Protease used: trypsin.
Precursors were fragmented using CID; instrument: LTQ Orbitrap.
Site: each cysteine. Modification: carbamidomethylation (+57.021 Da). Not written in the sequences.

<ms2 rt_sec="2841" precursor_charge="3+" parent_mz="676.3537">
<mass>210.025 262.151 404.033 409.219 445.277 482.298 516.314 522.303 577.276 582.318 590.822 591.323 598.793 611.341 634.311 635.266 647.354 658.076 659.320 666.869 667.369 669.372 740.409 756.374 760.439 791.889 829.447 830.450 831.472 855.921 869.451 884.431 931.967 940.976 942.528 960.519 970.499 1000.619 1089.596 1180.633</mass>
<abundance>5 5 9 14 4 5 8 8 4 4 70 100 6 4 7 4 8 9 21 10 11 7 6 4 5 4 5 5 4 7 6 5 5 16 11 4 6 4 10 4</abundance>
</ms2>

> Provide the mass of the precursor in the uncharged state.
2026.039 Da = 3 × (m/z − 1.00728).

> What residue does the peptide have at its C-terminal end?
Lysine (K)

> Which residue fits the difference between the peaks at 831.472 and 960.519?
It works out to 129.047, which fits glutamate (E) (residue mass 129.043).

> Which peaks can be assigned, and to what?
445.277 y4+; 516.314 y5+ +A; 647.354 y6+ +M; 760.439 y7+ +I; 831.472 y8+ +A; 960.519 y9+ +E; 598.793 b11++; 634.311 b12++ +A; 756.374 b14++ +IM; 791.889 b15++ +A; 855.921 b16++ +Q; 884.431 b17++ +G; 940.976 b18++ +L; 931.967 b18-H2O++

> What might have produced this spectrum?
IDHSTSIEAIEAIMAQGLK
Conf.: 0.99